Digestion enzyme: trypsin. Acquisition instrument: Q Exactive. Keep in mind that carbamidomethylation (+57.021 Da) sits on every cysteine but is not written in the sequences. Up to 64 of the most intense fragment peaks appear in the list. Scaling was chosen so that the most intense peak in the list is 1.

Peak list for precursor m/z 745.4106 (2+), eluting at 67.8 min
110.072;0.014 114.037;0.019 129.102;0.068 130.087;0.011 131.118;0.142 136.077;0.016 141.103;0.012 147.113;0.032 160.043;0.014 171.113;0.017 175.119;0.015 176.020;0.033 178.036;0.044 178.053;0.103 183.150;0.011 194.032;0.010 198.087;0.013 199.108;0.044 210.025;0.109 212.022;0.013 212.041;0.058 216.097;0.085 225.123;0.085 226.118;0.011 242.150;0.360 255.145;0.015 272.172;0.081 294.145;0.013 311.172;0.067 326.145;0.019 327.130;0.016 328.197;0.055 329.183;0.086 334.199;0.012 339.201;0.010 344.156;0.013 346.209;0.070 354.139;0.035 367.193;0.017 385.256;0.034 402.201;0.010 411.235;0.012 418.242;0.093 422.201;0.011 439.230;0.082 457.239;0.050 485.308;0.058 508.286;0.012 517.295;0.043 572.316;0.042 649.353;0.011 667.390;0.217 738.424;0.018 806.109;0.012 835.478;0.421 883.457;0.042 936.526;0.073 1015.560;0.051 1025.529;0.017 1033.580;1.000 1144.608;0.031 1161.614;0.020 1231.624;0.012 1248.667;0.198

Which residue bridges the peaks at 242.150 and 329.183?
The residue matching the gap of 87.033 is serine (S), residue mass 87.032.

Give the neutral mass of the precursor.
The expression (m/z − 1.00728) × 2 evaluates to 1488.807 Da.

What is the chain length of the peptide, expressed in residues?
Peptide length = 14 residues.

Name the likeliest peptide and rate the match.
- LQSQPTPAPGQLPR: secure

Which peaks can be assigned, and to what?
1033.580 [y10] | 835.478 [y8] | 242.150 [b2] | 667.390 [y6] | 1248.667 [y12] | 418.242 [y8++] | 329.183 [b3] | 216.097 [internal QS] | 225.123 [b2-NH3] | 439.230 [b4-H2O] | 272.172 [y2] | 936.526 [y9] | 311.172 [b3-H2O] | 1015.560 [y10-H2O] | 457.239 [b4] | 199.108 [internal PT] | 517.295 [y10++] | 572.316 [y11-H2O++] | 385.256 [y3] | 1144.608 [y11-NH3] | 326.145 [internal QSQ-H2O] | 738.424 [y7] | 171.113 [internal PT-CO] | 175.119 [y1] | 255.145 [y2-NH3] | 344.156 [internal QSQ] | 198.087 [internal QS-H2O] | 508.286 [y10-H2O++] | 226.118 [internal QP] | 339.201 [internal QLP]

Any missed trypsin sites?
Missed cleavages: none.